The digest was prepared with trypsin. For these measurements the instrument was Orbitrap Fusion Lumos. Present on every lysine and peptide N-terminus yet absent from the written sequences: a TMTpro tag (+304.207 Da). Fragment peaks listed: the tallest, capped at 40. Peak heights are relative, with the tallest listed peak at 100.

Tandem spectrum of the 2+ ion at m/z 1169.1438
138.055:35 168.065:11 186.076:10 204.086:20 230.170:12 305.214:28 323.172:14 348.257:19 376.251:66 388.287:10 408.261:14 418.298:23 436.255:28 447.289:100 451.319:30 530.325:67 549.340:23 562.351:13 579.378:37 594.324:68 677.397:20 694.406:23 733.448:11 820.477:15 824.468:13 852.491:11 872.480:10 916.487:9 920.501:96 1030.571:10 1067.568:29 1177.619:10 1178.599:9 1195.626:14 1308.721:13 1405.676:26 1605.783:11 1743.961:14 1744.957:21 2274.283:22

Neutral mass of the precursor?
M = (m/z − 1.00728) × 2 = 2336.273 Da.

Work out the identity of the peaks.
451.32,y1 +K
579.38,y2 +Q
694.41,y3 +D
920.50,y5 +PE
1067.57,y6 +F
1195.63,y7 +Q
1308.72,y8 +I
1743.96,y12
872.48,y12²⁺
376.25,b1 +A
447.29,b2 +A
594.32,b3 +M(ox)
916.49,b6 +PPQ
562.35,y2-NH3
1177.62,y7-H2O
1178.60,y7-NH3
530.33,b3-CH4SO
852.49,b6-CH4SO
348.26,a1
323.17,int. PPQ
436.26,int. PPQI
549.34,int. PPQII
677.40,int. PPQIIQ
305.21,tag ion
1744.96,y12+i

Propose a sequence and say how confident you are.
1) AAM(ox)PPQIIQFPEDQK (confidence 0.99)

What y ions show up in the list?
y1, y2, y3, y5, y6, y7, y8 and y12.

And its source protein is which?
Myosin light chain kinase, smooth muscle (Mylk, Q6PDN3), residues 1256 to 1270.